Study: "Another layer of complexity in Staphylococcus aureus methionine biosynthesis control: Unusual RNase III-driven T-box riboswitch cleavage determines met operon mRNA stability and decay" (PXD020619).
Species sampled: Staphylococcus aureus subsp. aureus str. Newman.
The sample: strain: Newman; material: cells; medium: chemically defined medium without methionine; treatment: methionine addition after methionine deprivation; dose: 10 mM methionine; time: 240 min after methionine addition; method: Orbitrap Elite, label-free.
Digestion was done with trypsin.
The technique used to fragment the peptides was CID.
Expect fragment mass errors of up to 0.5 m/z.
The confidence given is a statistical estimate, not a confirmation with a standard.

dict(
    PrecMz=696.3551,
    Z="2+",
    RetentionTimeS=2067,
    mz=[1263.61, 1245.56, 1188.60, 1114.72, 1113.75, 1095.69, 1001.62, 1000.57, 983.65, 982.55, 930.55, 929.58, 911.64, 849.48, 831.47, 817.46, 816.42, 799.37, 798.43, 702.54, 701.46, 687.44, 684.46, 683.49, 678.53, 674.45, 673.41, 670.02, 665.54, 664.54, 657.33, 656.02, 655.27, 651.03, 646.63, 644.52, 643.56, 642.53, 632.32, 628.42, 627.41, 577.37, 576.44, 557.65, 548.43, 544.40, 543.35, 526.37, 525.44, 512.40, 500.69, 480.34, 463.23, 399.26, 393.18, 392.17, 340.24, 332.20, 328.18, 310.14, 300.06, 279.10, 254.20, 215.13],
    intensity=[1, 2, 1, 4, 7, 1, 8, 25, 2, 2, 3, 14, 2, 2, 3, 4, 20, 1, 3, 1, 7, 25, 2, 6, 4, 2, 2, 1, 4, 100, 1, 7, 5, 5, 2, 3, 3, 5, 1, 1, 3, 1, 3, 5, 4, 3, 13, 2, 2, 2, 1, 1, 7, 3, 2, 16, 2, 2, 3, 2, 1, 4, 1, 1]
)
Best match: M(+15.99)MIALDGTPNKGK
Posterior probability: 60%
Next best: MM(+15.99)IALDGTPNKGK (40%)
Measured neutral mass: 1390.696 Da
Matched peaks for the leading candidate:
332.20  y3
543.35  y5
644.52  y6
701.46  y7
816.42  y8
929.58  y9
1000.57  y10
1113.75  y11
279.10  b2
392.17  b3
463.23  b4
576.44  b5
849.48  b8
1188.60  b11
1245.56  b12
627.41  y6-NH3
683.49  y7-H2O
798.43  y8-H2O
911.64  y9-H2O
982.55  y10-H2O
1095.69  y11-H2O
831.47  b8-H2O
687.44  parent-H2O²⁺
393.18  b3 M+1
544.40  y5 M+1
577.37  b5 M+1
628.42  y6-NH3 M+1
702.54  y7 M+1
817.46  y8 M+1
930.55  y9 M+1
983.65  y10-H2O M+1
1001.62  y10 M+1
1114.72  y11 M+1